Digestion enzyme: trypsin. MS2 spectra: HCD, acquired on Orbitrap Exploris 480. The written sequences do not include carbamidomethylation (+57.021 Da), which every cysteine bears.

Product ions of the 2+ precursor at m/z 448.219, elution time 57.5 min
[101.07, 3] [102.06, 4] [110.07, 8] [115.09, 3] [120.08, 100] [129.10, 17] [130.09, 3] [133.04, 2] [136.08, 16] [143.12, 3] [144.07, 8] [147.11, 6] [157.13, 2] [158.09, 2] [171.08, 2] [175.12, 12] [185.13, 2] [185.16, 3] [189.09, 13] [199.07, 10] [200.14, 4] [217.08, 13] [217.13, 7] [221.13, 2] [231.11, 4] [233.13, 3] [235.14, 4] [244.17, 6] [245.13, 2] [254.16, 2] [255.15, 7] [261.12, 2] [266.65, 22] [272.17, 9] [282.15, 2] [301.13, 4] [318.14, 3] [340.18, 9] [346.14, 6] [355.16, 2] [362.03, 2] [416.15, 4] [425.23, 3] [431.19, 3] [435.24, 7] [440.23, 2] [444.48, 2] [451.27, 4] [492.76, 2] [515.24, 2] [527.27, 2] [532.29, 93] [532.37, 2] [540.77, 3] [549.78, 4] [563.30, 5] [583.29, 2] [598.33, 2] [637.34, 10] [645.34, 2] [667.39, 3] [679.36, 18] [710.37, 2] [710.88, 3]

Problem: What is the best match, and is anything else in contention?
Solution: DTFPYPR (99%)

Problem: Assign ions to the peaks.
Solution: y(1) at 175.12, y(2) at 272.17, y(3) at 435.24, y(4) at 532.29, y(4)++ at 266.65, y(5) at 679.36, y(5)++ at 340.18, b(2) at 217.08, y(1)-NH3 at 158.09, y(2)-H2O at 254.16, y(2)-NH3 at 255.15, b(2)-H2O at 199.07, b(3)-H2O at 346.14, a(2) at 189.09, internal-FP-CO at 217.13, internal-PY-CO at 233.13, internal-FP at 245.13, internal-PY at 261.12, immonium F at 120.08, immonium Y at 136.08